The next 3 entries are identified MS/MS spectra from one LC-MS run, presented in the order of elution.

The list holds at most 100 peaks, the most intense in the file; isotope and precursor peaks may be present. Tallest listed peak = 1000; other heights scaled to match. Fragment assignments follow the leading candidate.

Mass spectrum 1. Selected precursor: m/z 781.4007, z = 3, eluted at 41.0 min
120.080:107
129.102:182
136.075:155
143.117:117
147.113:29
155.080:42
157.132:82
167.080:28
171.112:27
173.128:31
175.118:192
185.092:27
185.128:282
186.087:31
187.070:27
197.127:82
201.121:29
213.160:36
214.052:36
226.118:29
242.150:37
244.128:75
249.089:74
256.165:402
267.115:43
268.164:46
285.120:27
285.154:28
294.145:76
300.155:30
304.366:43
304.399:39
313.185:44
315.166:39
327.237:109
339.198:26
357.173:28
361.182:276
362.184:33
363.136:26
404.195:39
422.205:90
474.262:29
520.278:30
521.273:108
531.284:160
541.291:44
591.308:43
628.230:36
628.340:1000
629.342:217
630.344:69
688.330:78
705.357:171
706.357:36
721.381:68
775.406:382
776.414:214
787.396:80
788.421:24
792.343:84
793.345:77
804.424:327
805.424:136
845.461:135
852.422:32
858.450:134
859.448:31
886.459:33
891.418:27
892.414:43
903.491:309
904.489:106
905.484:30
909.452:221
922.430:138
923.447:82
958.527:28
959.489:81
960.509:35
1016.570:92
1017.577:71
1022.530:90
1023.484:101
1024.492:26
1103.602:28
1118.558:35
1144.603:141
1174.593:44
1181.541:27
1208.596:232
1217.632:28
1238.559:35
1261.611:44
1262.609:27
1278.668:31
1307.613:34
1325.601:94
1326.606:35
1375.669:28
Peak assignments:
y1	175.12
y3	361.18
y4	474.26
y5	531.28
y6	628.34
y7	775.41
y8	922.43
y9	1023.48
y11	1181.54
y12	1238.56
y13	1325.60
b2	244.13
b4	520.28
b5	591.31
b6	705.36
b7	804.42
b8	903.49
b9	1016.57
b10	1103.60
b12	1217.63
y9-CH4SO	959.49
y13-CH4SO	1261.61
y13-H2O	1307.61
b2-H2O	226.12
b3-H2O	339.20
b6-NH3	688.33
b7-NH3	787.40
b8-NH3	886.46
internal GI-CO	143.12
internal PG	155.08
internal GI	171.11
internal LS-CO	173.13
internal AN	186.09
internal GE	187.07
internal LS	201.12
internal VL	213.16
internal TM[Oxidation]	249.09
internal PGI	268.16
internal ANV	285.15
internal IGE	300.16
internal NVV	313.19
internal LSGG	315.17
internal GIGE	357.17
Imm-F	120.08
Imm-Y	136.08
y3+i	362.18
y6+i	629.34
y6+2i	630.34
b6+i	706.36
y7+i	776.41
b7+i	805.42
b8+i	904.49
b9+i	1017.58
y9+i	1024.49
y13-CH4SO+i	1262.61
y13+i	1326.61
First choice: KDLYANVVLSGGTTM[Oxidation]FPGIGER with an M+1 precursor, probability 99%
Mods: oxidation on M15
Calculated mass: 2340.1784 Da
Bonds covered: 18 of 21

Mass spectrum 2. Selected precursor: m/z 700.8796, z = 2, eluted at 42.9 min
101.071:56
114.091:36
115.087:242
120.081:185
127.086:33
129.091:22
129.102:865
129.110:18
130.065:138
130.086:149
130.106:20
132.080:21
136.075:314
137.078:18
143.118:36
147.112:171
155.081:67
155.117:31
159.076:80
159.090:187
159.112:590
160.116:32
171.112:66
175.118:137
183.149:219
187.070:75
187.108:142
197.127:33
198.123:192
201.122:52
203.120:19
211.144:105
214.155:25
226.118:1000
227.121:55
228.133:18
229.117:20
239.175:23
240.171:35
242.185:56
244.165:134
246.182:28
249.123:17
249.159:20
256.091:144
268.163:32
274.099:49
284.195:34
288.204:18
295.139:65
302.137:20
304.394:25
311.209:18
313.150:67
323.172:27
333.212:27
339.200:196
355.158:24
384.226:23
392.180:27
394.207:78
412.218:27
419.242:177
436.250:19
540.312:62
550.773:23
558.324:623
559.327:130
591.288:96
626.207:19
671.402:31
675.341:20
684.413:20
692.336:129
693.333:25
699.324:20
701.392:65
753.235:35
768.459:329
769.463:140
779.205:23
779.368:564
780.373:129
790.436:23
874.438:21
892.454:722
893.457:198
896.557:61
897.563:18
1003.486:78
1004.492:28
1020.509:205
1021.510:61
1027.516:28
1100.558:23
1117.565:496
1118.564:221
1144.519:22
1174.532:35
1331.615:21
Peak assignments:
y1	175.12
y2	288.20
y3	419.24
y5	591.29
y6	692.34
y7	779.37
y8	892.45
y9	1020.51
y10	1117.57
b2	171.11
b3	284.20
y8-H2O	874.44
y9-NH3	1003.49
y10-NH3^2	550.77
a2	143.12
internal GIP	268.16
internal IPQ	339.20
Imm-Q	101.07
y6+i	693.33
y7+i	780.37
y8+i	893.46
y9-NH3+i	1004.49
y9+i	1021.51
y10+i	1118.56
First choice: LGIPQLSTGDMLR, probability 99%
Mods: none
Calculated mass: 1399.7493 Da
Bonds covered: 10 of 12

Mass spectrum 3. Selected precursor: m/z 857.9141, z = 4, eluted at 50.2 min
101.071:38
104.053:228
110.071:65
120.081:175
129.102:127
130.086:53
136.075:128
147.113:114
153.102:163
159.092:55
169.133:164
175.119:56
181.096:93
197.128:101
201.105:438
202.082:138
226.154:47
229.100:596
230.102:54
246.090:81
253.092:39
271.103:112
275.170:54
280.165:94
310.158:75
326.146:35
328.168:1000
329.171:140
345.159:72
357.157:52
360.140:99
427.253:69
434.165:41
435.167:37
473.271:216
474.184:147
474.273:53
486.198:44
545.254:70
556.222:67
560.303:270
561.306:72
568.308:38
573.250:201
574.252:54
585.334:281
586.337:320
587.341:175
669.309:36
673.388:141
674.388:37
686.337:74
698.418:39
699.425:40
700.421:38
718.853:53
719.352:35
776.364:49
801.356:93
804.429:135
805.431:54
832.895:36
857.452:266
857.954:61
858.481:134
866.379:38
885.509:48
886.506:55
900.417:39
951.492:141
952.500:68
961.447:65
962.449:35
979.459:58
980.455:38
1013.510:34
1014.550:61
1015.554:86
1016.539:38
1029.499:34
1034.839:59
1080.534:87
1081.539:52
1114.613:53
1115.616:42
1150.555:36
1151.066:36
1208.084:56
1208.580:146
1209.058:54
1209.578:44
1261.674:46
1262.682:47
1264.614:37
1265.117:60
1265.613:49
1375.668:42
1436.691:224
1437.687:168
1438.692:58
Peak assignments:
y1	147.11
y3	275.17
y5	473.27
y8	804.43
y9	951.49
y10	1080.53
y11	1208.58
y13	1436.69
y13^2	718.85
y19^3	686.34
y22^2	1150.56
y23^2	1208.08
y24^2	1264.61
b2	229.10
b3	328.17
b7	801.36
b8	900.42
b9	1013.51
y1-H2O	129.10
y1-NH3	130.09
y10-CH4SO	1016.54
b3-H2O	310.16
a2	201.11
internal PV-CO	169.13
internal PV	197.13
internal MN	246.09
internal MNV	345.16
internal PMQ	357.16
internal PMM	360.14
internal PMMN	474.18
internal PMQE	486.20
internal PMMNV	573.25
Imm-Q	101.07
Imm-M	104.05
Imm-H	110.07
Imm-F	120.08
b2+i	230.10
b3+i	329.17
y5+i	474.27
internal PMMNV+i	574.25
y13^2+i	719.35
y8+i	805.43
y9+i	952.50
y10+i	1081.54
y22^2+i	1151.07
y11+i	1209.58
y24^2+i	1265.12
y24^2+2i	1265.61
y13+i	1437.69
y13+2i	1438.69
First choice: MPVPMMNVIN[Deamidated]GGEHAGNKLPMQEFM[Oxidation]IAPTGAK with an M+1 precursor, probability 85%; else MPVPMMNVINGGEHAGN[Deamidated]KLPMQEFM[Oxidation]IAPTGAK with an M+1 precursor, probability 5%
Mods: deamidation on N10 and oxidation on M25
Calculated mass: 3426.6267 Da
Bonds covered: 15 of 31

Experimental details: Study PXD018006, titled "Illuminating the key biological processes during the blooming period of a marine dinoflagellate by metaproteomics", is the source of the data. Species: Prorocentrum donghaiense. Trypsin digestion, Strata-X C18 desalting, high-pH reversed-phase fractionation into 10 fractions, each analysed twice by nano-LC-MS/MS on a Q Exactive HF, data-dependent top-30 acquisition, label-free. The sample: material: cells (field phytoplankton); setting: coastal sea, dinoflagellate bloom area; extract: tryptic peptides, high-pH reversed-phase fraction. Digestion enzyme: trypsin. The mass spectrometer used was Q Exactive HF, with HCD as the fragmentation method.